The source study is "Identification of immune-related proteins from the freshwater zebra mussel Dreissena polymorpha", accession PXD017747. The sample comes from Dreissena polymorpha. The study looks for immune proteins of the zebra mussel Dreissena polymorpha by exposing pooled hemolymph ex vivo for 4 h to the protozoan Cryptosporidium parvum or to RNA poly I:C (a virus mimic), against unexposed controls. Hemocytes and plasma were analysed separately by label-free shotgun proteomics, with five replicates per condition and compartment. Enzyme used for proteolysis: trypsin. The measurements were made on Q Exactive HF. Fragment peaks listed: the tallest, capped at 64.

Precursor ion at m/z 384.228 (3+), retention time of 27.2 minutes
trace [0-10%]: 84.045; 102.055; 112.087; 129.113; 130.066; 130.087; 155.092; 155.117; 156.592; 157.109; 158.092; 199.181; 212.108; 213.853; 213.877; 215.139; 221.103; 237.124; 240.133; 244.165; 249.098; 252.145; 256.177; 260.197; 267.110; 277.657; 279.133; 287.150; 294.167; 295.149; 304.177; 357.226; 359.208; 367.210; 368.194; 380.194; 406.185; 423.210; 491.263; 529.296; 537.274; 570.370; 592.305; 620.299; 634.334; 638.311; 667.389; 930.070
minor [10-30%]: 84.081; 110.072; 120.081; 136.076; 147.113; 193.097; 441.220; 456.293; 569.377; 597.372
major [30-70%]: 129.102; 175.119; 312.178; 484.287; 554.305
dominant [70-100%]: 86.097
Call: RVEVILEHR
Probability correct: 99%
Calculated mass: 1149.6618 Da | Bonds covered: 6 of 8 | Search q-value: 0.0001 | Protein match: VWFD domain-containing protein (DPMN_083580, A0A9D3YA56) | Protein positions: 112-120 | Species: Dreissena polymorpha | Measured neutral mass: 1149.662 Da
Assigned peaks: 86.097 is immonium L/I | 484.287 is b4 | 312.178 is y2 | 554.305 is y4 | 175.119 is y1 | 441.220 is y3 | 456.293 is a4 | 597.372 is b5 | 569.377 is a5 | 120.081 is b2-NH3^2 | 110.072 is immonium H | 102.055 is immonium E | 357.226 is a3 | 295.149 is y2-NH3 | 256.177 is b2 | 112.087 is immonium R-NH3 | 423.210 is y3-H2O | 667.389 is y5 | 84.045 is immonium E-H2O | 249.098 is internal-EH-H2O | 294.167 is y2-H2O | 156.592 is y2^2 | 129.113 is a1 | 267.110 is internal-EH | 157.109 is y1-H2O | 368.194 is b3-NH3 | 212.108 is y3-H2O^2 | 158.092 is y1-NH3 | 277.657 is y4^2 | 367.210 is b3-H2O | 537.274 is y4-NH3 | 380.194 is internal-LEH